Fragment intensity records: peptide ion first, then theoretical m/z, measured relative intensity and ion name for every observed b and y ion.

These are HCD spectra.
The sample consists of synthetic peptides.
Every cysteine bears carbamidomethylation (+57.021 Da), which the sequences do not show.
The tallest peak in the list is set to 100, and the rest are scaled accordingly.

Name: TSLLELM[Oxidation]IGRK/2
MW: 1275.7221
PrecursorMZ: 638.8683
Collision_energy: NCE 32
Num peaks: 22
147.1128 6 y1+
189.0870 44 b2+
302.1711 67 b3+
303.2139 6 y2+
360.2354 30 y3+
367.2231 6 y6++
415.2551 18 b4+
431.7444 11 y7++
473.3195 27 y4+
488.2864 40 y8++
544.2977 12 b5+
544.8284 52 y9++
588.3445 24 y10++
620.3549 41 y5+
657.3818 4 b6+
733.4389 70 y6+
804.4172 2 b7+
862.4815 100 y7+
975.5656 61 y8+
1088.6497 16 y9+
1130.6238 2 b10+
1175.6816 2 y10+

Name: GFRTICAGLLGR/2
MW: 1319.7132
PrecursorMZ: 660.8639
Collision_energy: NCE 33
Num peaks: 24
175.1190 69 y1+
205.0972 24 b2+
232.1404 23 y2+
345.2245 16 y3+
361.1983 47 b3+
403.7025 3 b7++
432.2133 11 b8++
458.3085 6 y4+
462.2459 9 b4+
488.7553 9 b9++
515.3300 27 y5+
545.2973 2 b10++
558.8190 12 y10++
575.3300 8 b5+
586.3671 38 y6+
735.3607 7 b6+
746.3978 93 y7+
806.3978 9 b7+
859.4818 49 y8+
863.4193 45 b8+
960.5295 100 y9+
976.5033 60 b9+
1089.5874 25 b10+
1146.6088 30 b11+

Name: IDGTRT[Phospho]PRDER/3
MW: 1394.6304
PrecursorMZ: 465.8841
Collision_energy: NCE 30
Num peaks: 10
175.1190 5 y1+
229.1183 2 b2+
304.1616 20 y2+
336.6748 100 y5++
419.1885 1 y3+
543.2885 1 b5+
546.7453 2 b9++
584.2670 12 y9++
641.7804 9 y10++
724.3026 7 b6+

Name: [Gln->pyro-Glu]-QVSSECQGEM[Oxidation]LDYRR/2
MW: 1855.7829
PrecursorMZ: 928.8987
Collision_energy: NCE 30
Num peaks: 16
175.1190 35 y1+
298.1397 4 b3+
385.1718 4 b4+
494.2834 100 y3+
514.2144 15 b5+
528.2505 4 y8++
592.2798 17 y9++
609.3104 4 y4+
672.2952 22 y10++
674.2450 10 b6+
736.8165 3 y11++
802.3036 7 b7+
823.8485 2 y13++
859.3251 17 b8+
869.4298 5 y6+
988.3677 6 b9+

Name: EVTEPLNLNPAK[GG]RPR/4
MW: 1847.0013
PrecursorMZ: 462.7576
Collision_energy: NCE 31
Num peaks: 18
175.1190 1 y1+
229.1183 3 b2+
272.1717 3 y2+
280.1717 4 y6+++
330.1660 2 b3+
371.2275 2 y5++
419.7539 71 y6++
459.2086 7 b4+
463.9406 29 y11+++
476.7754 41 y7++
533.3174 35 y8++
556.2613 5 b5+
590.3389 100 y9++
646.8809 23 y10++
669.3454 2 b6+
695.4073 32 y11++
783.3883 2 b7+
838.5006 2 y6+

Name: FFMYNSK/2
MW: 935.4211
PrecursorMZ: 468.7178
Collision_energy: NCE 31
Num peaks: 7
147.1128 4 y1+
234.1448 18 y2+
295.1441 18 b2+
348.1878 30 y3+
511.2511 38 y4+
642.2916 100 y5+
789.3600 40 y6+

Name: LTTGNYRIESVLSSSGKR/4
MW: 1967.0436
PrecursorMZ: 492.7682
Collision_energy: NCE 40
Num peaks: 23
175.1190 33 y1+
215.1390 13 b2+
224.1373 6 y4++
267.6534 7 y5++
303.2139 3 y2+
311.1694 9 y6++
360.2354 12 y3+
367.7114 5 y7++
447.2674 23 y4+
534.2994 40 y5+
585.3112 3 y16+++
621.3315 100 y6+
659.8755 2 y12++
734.4155 36 y7+
741.4072 5 y13++
798.4286 5 y14++
806.4155 2 b7+
826.9394 26 y15++
833.4839 3 y8+
877.4632 6 y16++
920.5160 7 y9+
1049.5586 3 y10+
1162.6426 2 y11+

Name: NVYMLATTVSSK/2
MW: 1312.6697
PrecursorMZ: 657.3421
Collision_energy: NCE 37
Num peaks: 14
147.1128 12 y1+
214.1186 100 b2+
234.1448 18 y2+
321.1768 59 y3+
377.1819 70 b3+
420.2453 29 y4+
508.2224 5 b4+
521.2930 30 y5+
621.3065 1 b5+
622.3406 42 y6+
693.3777 54 y7+
806.4618 52 y8+
937.5023 31 y9+
1100.5657 38 y10+